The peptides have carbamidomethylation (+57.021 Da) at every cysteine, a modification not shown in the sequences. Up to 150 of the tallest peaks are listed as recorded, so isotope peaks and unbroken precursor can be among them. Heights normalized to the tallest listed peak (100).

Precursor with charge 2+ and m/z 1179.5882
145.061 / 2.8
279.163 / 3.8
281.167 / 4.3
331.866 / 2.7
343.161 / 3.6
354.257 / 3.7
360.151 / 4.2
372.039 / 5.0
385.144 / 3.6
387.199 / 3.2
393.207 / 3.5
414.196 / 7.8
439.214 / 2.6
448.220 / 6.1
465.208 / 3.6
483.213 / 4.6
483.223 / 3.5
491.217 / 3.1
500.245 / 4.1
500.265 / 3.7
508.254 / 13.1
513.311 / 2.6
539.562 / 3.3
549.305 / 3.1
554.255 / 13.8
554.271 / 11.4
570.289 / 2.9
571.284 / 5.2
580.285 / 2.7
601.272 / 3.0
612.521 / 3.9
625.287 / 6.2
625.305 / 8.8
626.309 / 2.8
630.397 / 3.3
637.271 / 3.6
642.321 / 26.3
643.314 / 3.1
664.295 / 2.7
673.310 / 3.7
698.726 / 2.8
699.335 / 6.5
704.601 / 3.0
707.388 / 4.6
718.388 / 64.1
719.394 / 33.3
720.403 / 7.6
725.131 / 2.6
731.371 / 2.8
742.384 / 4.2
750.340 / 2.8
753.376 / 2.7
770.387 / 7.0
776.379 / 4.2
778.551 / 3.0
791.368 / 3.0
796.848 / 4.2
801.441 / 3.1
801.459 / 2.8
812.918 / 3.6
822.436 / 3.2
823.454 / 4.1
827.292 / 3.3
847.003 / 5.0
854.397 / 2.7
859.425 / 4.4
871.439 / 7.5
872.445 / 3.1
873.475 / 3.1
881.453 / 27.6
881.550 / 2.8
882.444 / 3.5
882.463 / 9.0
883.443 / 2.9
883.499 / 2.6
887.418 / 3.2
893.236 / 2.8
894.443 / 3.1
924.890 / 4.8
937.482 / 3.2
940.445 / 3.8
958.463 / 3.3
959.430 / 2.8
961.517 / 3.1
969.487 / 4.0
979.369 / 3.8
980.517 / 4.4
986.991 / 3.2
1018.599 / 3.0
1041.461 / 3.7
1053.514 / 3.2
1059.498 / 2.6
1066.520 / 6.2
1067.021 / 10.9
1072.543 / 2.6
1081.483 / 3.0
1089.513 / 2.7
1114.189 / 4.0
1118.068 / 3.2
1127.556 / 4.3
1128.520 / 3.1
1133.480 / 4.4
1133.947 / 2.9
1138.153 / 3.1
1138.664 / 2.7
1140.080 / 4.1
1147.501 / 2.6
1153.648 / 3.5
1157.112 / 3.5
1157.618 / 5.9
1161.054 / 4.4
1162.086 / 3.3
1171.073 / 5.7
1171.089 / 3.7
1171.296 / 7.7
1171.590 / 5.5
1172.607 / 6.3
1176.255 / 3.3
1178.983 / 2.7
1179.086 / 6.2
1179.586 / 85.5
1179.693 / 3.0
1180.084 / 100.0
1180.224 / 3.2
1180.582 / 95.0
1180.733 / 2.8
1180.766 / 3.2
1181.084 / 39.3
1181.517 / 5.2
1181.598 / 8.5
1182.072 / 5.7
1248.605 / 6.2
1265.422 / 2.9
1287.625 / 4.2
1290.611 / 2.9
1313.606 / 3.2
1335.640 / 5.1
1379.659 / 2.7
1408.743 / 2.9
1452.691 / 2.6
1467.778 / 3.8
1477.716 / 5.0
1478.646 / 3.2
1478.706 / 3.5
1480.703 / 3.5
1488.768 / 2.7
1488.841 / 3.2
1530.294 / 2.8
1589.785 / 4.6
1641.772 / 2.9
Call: NLASGGAAGATSLCFVYPLDFAR, 0.99
Modified residues: only the fixed ones; Formula: C105H160N28O32S; Calculated monoisotopic mass: 2357.1474 Da; Error: +6.1 ppm; Bonds covered: 13 of 22; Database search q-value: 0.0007; Measured neutral mass: 2357.162 Da; Stretches of unproven order: N1-S4, C14-F15, P18-L19, D20-R23
Ions assigned:
145.061  internal SG
483.223  b6-NH3
491.217  y4-NH3
500.245  b6
508.254  y4
554.255  b7-NH3
571.284  b7
625.287  b8-NH3
642.321  b8
699.335  b9
718.388  y6
719.394  y6 isotope
720.403  y6 2nd isotope
742.384  a10
770.387  b10
854.397  b11-NH3
871.439  b11
872.445  b11 isotope
881.453  y7
882.463  y7 isotope
894.443  y16^2
940.445  b12-H2O
958.463  b12
980.517  y8
986.991  y19^2
1053.514  b13-H2O
1171.073  parent-NH3^2
1179.586  parent^2
1180.084  parent^2 isotope
1180.582  parent^2 2nd isotope
1181.084  parent^2 3rd isotope
1287.625  y10
1477.716  b16

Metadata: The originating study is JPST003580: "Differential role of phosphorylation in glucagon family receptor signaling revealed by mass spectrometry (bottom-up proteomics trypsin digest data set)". Sample from Homo sapiens. Conditions of this sample: strain: FreeStyle 293-F; material: cells; treatment: biotinylated GCGR antagonist; dose: 1 µM; time: 10 min. Proteins were proteolysed with trypsin.